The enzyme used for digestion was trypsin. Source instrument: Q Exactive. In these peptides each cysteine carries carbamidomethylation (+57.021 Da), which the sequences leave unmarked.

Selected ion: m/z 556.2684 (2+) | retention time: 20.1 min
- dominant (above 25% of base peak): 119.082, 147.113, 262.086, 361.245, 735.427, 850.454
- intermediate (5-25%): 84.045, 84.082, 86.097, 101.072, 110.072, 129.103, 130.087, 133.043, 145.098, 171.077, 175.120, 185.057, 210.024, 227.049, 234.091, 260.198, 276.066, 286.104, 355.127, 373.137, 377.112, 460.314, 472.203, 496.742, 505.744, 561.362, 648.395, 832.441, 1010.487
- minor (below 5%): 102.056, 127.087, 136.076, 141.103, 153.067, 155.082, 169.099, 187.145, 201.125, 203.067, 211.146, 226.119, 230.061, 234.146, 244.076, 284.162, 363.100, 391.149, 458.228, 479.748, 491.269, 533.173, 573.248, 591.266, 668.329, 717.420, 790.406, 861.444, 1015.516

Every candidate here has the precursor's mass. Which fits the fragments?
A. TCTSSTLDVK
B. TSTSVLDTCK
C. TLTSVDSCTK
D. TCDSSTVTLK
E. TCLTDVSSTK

Option D. How many b and y ions does each candidate match? 5 for A, 3 for B, 3 for C, 12 for D and 5 for E.

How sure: near certain, 99%
Identified fragments: imm(K-17) at 84.082, imm(L/I) at 86.097, y1-18 at 129.103, y1-17 at 130.087, imm(C(cam)) at 133.043, y1 at 147.113, DS-18 internal at 185.057, TV internal at 201.125, DS internal at 203.067, a2 at 234.091, b2-18 at 244.076, y2 at 260.198, b2 at 262.086, CD internal at 276.066, y3 at 361.245, CDS internal at 363.100, b3 at 377.112, DSST internal at 391.149, y4 at 460.314, y9-18(2+) at 496.742, y9(2+) at 505.744, b5-18 at 533.173, y5 at 561.362, y6 at 648.395, y7-18 at 717.420, y7 at 735.427, y8-18 at 832.441, y8 at 850.454, y9 at 1010.487